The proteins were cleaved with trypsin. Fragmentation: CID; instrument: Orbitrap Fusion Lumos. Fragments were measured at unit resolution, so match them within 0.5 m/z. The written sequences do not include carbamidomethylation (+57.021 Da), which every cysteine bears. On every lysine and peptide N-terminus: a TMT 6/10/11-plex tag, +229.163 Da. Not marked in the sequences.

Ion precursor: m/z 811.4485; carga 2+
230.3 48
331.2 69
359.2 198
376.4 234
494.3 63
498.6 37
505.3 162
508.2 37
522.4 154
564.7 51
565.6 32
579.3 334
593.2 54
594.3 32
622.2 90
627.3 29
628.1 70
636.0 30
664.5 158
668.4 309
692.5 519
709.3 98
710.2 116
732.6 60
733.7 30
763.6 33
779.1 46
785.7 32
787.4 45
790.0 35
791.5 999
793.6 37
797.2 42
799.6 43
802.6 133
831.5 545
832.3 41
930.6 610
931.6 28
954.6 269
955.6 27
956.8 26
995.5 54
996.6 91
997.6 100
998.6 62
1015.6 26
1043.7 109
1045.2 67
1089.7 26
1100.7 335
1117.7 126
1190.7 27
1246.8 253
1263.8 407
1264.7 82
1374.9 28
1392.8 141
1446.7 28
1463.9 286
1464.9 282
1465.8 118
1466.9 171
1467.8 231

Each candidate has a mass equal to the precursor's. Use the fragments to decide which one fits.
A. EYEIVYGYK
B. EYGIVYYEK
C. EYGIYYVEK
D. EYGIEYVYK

The peptide is EYGIVYYEK (B). Totals of matched b and y ions: 6 for A, 16 for B, 12 for C and 10 for D.

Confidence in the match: 99%
Assignments:
ion	m/z
y1 +K	376.4
y2 +E	505.3
y3 +Y	668.4
y4 +Y	831.5
y5 +V	930.6
y6 +I	1043.7
y7 +G	1100.7
y8 +Y	1263.8
b1 +E	359.2
b2 +Y	522.4
b3 +G	579.3
b4 +I	692.5
b5 +V	791.5
b6 +Y	954.6
b7 +Y	1117.7
a1	331.2
a2	494.3
a4	664.5
a5	763.6
a7	1089.7
b8 or y8-NH3	1246.8
precursor-H2O 2+	802.6
y5 M+1	931.6
b6 M+1	955.6
y8 M+1	1264.7